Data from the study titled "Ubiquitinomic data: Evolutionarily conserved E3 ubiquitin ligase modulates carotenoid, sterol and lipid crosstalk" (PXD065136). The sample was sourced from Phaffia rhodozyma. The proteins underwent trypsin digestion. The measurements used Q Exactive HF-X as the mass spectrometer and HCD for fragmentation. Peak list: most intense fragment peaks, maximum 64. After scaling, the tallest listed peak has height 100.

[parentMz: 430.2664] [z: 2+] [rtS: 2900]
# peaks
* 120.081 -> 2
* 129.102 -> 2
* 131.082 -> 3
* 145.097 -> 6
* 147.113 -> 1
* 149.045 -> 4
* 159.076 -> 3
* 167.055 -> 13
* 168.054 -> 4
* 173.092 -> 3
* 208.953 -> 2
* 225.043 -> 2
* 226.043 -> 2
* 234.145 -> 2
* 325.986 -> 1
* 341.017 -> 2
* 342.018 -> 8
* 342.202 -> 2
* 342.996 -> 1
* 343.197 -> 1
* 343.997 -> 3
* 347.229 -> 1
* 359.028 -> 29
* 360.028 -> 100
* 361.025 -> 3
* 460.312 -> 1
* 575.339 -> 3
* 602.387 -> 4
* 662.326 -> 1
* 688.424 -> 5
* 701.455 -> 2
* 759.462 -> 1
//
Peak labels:
ion	m/z
y1 +K	147.113
y6	602.387
y7 +V	701.455
b2 +SA	159.076
y1-H2O	129.102
a2	131.082
Candidates, best first:
1) SAVSAALLK, 90%
Precursor error: +0.9 ppm
Backbone bonds with an ion: 3 of 8
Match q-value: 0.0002
Protein match: Uncharacterized conserved protein (A0A0F7SGX1)
Protein positions: 252-260
Observed mass: 858.518 Da
Probable co-eluting peptide: TAIDIISK [z=2] - b2 173.092, y2 234.145, y3 347.229, y4 460.312, y5 575.339, y6 688.424, y7 759.462